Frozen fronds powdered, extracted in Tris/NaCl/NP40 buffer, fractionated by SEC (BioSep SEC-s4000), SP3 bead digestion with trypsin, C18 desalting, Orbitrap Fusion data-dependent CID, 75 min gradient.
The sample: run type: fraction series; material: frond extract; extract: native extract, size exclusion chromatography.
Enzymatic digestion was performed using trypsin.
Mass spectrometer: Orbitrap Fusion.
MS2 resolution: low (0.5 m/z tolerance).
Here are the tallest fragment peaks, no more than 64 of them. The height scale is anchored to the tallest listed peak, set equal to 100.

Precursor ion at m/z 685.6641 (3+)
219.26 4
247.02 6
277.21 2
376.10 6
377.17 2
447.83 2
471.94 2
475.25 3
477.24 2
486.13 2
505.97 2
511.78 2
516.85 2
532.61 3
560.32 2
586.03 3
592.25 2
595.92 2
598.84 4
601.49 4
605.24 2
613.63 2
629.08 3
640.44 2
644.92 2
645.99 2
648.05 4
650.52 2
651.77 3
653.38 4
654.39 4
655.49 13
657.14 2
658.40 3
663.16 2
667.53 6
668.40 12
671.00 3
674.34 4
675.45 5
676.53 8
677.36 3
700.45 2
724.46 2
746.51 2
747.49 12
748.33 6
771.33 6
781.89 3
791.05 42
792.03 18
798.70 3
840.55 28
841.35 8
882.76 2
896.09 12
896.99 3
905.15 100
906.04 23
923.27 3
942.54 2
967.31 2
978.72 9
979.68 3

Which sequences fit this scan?
VFEVSLADLQNDEDHAPR (near certain)

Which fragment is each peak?
y6: 724.46
y11^2+: 655.49
y13^2+: 747.49
y14^2+: 791.05
y15^2+: 840.55
y16^2+: 905.15
y17^2+: 978.72
b2: 247.02
b3: 376.10
b4: 475.25
b6: 675.45
y16-18^2+: 896.09